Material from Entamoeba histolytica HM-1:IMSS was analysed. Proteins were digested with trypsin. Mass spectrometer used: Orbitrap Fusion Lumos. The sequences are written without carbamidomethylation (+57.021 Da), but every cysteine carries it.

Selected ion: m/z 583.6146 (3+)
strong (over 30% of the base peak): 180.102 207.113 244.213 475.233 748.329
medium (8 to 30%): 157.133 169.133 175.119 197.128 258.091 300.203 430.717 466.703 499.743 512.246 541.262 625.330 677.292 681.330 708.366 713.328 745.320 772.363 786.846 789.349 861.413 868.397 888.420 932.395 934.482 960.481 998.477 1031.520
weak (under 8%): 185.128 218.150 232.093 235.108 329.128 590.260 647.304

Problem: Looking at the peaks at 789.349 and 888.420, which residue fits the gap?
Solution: Delta = 99.071; match: valine (V) (residue mass 99.068).

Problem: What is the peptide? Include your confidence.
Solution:
1. SGSTFTHAVLASDPCAK | 99%

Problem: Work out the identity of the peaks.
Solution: y2 (218.150); b3 (232.093); internal-PCA (329.128); y4 (475.233); y5 (590.260); y6 (677.292); y7 (748.329); b8 (789.349); y8 (861.413); b9 (888.420); y9 (960.481); y10 (1031.520)

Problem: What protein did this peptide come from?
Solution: Sulfotransferase (EHI_140740, C4M3P6), residues 135 to 151.

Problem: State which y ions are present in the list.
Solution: y2, y4, y5, y6, y7, y8, y9 and y10.

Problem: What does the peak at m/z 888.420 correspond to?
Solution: That peak, m/z 888.420, is b9: the first 9 residues (SGSTFTHAV), charge 1+.